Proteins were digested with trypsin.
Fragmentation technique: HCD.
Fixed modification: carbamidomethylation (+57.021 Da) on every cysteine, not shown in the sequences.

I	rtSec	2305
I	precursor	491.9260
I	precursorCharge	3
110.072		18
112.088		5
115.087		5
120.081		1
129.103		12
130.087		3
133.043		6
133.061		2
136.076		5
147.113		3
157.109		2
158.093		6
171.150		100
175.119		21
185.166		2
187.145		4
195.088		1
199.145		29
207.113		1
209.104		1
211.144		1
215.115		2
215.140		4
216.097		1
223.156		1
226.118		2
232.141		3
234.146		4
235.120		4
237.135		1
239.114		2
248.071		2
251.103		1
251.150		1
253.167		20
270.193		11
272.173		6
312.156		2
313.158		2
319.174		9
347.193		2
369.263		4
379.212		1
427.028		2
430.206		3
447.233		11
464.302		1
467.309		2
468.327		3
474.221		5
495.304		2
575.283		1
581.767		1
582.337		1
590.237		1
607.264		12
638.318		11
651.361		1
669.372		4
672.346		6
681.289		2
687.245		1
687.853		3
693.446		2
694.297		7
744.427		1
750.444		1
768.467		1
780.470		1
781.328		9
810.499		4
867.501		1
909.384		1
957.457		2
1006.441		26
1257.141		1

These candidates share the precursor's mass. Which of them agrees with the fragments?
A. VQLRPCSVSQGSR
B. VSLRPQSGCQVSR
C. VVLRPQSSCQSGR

C fits best. Matched ions (b and y): 4 for A, 2 for B and 17 for C.

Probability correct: 99%
Annotation: 175.12 y1 +R, 232.14 y2 +G, 319.17 y3 +S, 447.23 y4 +Q, 607.26 y5 +C, 694.30 y6 +S, 781.33 y7 +S, 909.38 y8 +Q, 1006.44 y9 +P, 581.77 y10^2+ +R, 638.32 y11^2+ +L, 687.85 y12^2+ +V, 199.15 b2 +VV, 468.33 b4 +LR, 693.45 b6 +PQ, 780.47 b7 +S, 867.50 b8 +S, 157.11 y1-H2O, 158.09 y1-NH3, 215.12 y2-NH3, 430.21 y4-NH3, 590.24 y5-NH3, 171.15 a2, 216.10 int(QS), 226.12 int(PQ), 248.07 int(SC), 270.19 int(LR), 369.26 int(VLR), 495.30 int(LRPQ), 112.09 Imm-R-NH3, 133.04 Imm-C(cam)